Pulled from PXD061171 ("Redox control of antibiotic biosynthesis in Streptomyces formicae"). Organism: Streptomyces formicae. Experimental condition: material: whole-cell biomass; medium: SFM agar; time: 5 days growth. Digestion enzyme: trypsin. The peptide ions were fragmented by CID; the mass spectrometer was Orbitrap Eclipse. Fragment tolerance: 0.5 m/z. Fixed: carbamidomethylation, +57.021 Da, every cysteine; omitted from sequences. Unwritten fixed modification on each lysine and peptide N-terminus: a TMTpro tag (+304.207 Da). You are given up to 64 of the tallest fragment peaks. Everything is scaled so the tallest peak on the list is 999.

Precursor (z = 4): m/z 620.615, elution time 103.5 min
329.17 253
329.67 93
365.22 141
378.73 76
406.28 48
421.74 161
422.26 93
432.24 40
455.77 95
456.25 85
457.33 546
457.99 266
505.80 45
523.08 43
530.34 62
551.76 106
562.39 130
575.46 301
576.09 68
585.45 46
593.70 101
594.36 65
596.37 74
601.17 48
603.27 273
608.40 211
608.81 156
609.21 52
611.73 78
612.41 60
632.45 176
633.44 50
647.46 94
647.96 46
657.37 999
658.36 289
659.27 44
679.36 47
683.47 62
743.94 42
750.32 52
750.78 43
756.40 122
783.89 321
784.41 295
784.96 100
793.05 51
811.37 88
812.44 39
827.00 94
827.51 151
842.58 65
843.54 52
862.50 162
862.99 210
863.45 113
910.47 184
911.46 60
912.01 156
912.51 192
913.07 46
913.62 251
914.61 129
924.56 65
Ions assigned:
y6: 657.37
b6++: 457.33
y16++: 783.89
y6 M+1: 658.36
y6++: 329.17
b6: 913.62
b15++: 862.99
b16++: 912.51
b3: 632.45
y8: 827.51
b6 M+1: 914.61
y7: 756.40
y12++: 593.70
b14++: 827.00
y7++: 378.73
b5: 842.58
y19++: 924.56
b3 M+1: 633.44
y4: 432.24
Peptide call: ITLPLAPLVAACGAAVPQLSGR
Chance of being right: 90%
Modified residues: only the fixed ones | Molecular formula: C105[13C]7H192N28[15N]2O30S | Theoretical neutral mass: 2478.4317 Da | Explained intensity: 47% | Bonds covered: 8 of 21